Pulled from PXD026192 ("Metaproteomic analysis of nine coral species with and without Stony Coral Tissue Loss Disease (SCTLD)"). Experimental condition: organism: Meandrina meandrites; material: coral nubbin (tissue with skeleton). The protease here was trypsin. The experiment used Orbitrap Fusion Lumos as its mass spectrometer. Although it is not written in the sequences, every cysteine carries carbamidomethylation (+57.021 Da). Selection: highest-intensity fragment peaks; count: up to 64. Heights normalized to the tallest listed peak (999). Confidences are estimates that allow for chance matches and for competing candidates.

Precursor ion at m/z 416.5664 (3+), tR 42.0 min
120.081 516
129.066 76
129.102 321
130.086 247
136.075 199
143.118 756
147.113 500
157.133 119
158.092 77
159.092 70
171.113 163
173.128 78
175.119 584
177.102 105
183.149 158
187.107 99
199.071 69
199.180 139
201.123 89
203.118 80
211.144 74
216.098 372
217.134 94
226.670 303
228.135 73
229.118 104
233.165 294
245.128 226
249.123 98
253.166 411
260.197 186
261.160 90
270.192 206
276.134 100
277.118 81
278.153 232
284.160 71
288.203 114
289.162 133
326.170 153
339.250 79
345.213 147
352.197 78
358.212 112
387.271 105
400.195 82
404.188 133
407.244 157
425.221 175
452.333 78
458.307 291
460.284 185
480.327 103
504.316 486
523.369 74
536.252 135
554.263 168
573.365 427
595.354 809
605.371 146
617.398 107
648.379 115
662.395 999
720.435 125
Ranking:
1) LRPIDVEFMK | 0.98
Molecular formula: C57H94N14O15S; Mass error: +2.4 ppm; Explained intensity: 36%; Observed mass: 1246.677 Da; Residues the ladder does not order: L1-R2, P3-I4
Interpreted peaks:
147.11 y1
278.15 y2
425.22 y3
554.26 y4
270.19 b2
480.33 b4
595.35 b5
129.10 y1-18
130.09 y1-17
536.25 y4-18
253.17 b2-17
175.12 b3-18^2
339.25 a3
452.33 a4
326.17 internal PID
120.08 imm F